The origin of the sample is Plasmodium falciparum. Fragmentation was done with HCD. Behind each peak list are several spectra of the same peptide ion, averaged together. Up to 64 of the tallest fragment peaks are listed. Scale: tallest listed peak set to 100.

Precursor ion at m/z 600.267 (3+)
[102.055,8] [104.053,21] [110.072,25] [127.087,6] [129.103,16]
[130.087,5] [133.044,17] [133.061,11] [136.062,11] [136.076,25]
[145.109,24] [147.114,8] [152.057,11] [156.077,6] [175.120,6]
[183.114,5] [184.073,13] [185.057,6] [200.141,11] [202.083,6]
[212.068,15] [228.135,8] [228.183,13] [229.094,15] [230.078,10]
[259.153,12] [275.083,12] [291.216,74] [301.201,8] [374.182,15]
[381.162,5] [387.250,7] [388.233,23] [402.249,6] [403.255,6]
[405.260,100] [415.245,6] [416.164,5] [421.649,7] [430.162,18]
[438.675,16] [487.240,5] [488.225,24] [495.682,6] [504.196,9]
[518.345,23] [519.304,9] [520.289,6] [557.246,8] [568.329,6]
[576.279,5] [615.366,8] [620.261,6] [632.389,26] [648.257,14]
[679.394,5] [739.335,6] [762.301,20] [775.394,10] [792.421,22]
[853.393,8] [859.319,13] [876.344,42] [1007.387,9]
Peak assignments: {"y1": 291.216, "y2": 405.260, "y3": 518.345, "y4": 632.389, "y5": 792.421, "y8++": 576.279, "b1": 259.153, "b2": 374.182, "b3": 488.225, "b4": 648.257, "b5": 762.301, "b6": 876.344, "b7": 1007.387, "y2-H2O": 387.250, "y2-NH3": 388.233, "y4-NH3": 615.366, "y5-NH3": 775.394, "b6-NH3": 859.319, "a4": 620.261, "int(NI-CO)": 200.141, "int(DN-CO)": 202.083, "int(NI)": 228.135, "int(NN)": 229.094, "int(DN)": 230.078, "int(NC(cam))": 275.083, "immonium M": 104.053, "immonium C(cam)": 133.044, "tag ion": 145.109}
Putative peptide: (itraq4)-NDNC(cam)NNMC(cam)NINK(itraq4)
Confidence in the match: secure
Modified residues: an iTRAQ 4-plex tag on the N-terminus, carbamidomethylation on C4, carbamidomethylation on C8 and an iTRAQ 4-plex tag on K12; Molecular formula: C63[13C]6H115N23[15N]2O25S3; Theoretical neutral mass: 1797.7800 Da; Intensity explained: 63%; Cleavages seen: 11 of 11; Order not fixed by the main ion series: none